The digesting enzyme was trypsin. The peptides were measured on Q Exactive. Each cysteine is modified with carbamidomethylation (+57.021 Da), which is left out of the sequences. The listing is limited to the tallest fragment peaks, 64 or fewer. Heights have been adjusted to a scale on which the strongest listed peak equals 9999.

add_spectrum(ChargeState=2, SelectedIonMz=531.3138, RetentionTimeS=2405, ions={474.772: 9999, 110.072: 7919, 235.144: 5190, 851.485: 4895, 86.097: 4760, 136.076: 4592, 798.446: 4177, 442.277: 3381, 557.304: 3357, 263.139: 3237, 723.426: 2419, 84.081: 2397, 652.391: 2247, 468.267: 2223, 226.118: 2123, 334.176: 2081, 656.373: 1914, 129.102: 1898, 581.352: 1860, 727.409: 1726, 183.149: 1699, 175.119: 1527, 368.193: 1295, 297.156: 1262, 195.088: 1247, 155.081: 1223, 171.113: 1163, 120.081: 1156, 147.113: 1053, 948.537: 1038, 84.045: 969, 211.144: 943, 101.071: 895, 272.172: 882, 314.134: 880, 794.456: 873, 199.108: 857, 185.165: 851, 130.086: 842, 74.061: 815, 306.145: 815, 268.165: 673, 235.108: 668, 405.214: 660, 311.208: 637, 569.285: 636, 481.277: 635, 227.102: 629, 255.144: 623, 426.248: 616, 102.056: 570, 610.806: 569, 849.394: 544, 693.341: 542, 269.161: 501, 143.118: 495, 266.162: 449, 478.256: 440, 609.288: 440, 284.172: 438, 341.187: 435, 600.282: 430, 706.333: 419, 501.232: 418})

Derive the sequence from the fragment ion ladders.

The neutral mass calculated from the precursor m/z 531.3138 and charge 2+ is 1060.613 Da.

We read the y series from the C-terminus, starting from water plus a proton (19.018):
y1 175.119: +156.101 = R
y 468.267: +293.148 = possibly H + R
y 581.352: +113.085 = L/I
y 652.391: +71.039 = A
y 723.426: +71.035 = A
y 794.456: +71.030 = A
y 851.485: +57.029 = G
y 948.537: +97.052 = P
From the last y ion to the whole peptide (MH+): 113.08 = L/I

Start at 1.007 (a proton) and follow the b series from the N-terminus:
b2 211.144: +210.137 = possibly L/I + P
b3 268.165: +57.021 = G
b 481.277: +213.112 = possibly G + R, or N + V

From these steps alone: LPGAAAL[gap 293.148]R. L stands for leucine or isoleucine, which have the same mass.

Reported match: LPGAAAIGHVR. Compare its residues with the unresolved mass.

293.148: GHV, 293.149 by calculation
The peptide's calculated mass is 1060.614 Da.

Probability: 0.99
What each peak is: immonium L/I at 86.097; immonium H at 110.072; internal IG-CO at 143.118; internal PG at 155.081; internal IG at 171.113; y1 at 175.119; a2 at 183.149; internal GH at 195.088; b2 at 211.144; internal PGA at 226.118; b3 at 268.165; internal PGAA at 297.156; internal PGAAA at 368.193; y9^2 at 426.248; y4 at 468.267; y10^2 at 474.772; b6 at 481.277; y5 at 581.352; y6 at 652.391; y7 at 723.426; y8 at 794.456; y9 at 851.485; y10 at 948.537
Looks chimeric with: VYAAVDAVPR (2+, m/z 530.79): b2 at 263.139; y2 at 272.172; b3 at 334.176; b4 at 405.214; y4 at 442.277; y5 at 557.304; y6 at 656.373; y7 at 727.409; y8 at 798.446